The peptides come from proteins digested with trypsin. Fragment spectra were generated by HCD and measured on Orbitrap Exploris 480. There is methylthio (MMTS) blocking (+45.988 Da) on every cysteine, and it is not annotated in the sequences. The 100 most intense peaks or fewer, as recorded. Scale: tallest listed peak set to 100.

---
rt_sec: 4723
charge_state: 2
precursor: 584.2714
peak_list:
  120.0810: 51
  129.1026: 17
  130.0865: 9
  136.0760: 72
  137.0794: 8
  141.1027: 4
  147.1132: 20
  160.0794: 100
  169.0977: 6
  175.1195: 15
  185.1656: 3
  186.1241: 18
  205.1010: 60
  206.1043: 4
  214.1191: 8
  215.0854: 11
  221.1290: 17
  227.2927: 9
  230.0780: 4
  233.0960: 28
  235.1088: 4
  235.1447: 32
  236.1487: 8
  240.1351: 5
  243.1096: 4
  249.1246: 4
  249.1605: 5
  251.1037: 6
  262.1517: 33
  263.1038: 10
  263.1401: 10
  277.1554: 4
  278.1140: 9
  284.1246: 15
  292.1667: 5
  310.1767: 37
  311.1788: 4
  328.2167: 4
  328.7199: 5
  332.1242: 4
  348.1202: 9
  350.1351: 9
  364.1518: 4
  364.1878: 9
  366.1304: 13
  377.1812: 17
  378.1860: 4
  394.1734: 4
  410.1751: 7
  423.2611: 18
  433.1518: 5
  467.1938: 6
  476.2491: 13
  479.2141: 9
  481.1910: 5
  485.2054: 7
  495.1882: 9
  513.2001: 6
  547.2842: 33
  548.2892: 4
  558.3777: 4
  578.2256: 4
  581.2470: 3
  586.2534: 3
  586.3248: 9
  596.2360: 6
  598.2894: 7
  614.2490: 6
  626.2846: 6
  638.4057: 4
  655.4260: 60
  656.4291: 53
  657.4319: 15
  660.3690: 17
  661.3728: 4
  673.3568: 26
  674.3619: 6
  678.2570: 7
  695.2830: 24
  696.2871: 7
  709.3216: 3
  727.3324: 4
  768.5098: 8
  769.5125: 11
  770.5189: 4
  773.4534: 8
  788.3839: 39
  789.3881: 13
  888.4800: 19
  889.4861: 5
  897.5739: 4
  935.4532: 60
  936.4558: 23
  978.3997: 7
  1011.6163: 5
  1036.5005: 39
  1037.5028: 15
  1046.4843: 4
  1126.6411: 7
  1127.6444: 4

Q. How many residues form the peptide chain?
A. The peptide is 9 residues long.

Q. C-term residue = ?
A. Lysine, i.e. K.

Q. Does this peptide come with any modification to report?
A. No modification to report.

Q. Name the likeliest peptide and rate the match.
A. {"MTFDSYLYK": 0.99}

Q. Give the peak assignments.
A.
Imm-F	120.0810
y1-H2O	129.1026
y1-NH3	130.0865
Imm-Y	136.0760
Imm-Y 13C	137.0794
y1	147.1132
a2	205.1010
a2 13C	206.1043
b2-H2O	215.0854
b2	233.0960
y2-H2O	292.1667
y2	310.1767
y2 13C	311.1788
internal-FDS-H2O	332.1242
internal-DSY-H2O	348.1202
internal-FDS	350.1351
internal-TFD	364.1518
internal-SYL	364.1878
internal-DSY	366.1304
y3	423.2611
a4	467.1938
internal-DSYL	479.2141
b4	495.1882
internal-FDSY	513.2001
y4	586.3248
y5	673.3568
y5 13C	674.3619
y6	788.3839
y6 13C	789.3881
y7	935.4532
y7 13C	936.4558
y8	1036.5005
y8 13C	1037.5028

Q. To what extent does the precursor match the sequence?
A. m/z (calc) = 584.2732; error = -3.0 ppm.

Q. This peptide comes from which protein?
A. Geranylgeranyl diphosphate reductase, chloroplastic (CHLP, Q9CA67), residues 423 to 431.

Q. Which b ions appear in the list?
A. b2 and b4.

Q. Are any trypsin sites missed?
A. Missed sites: 0.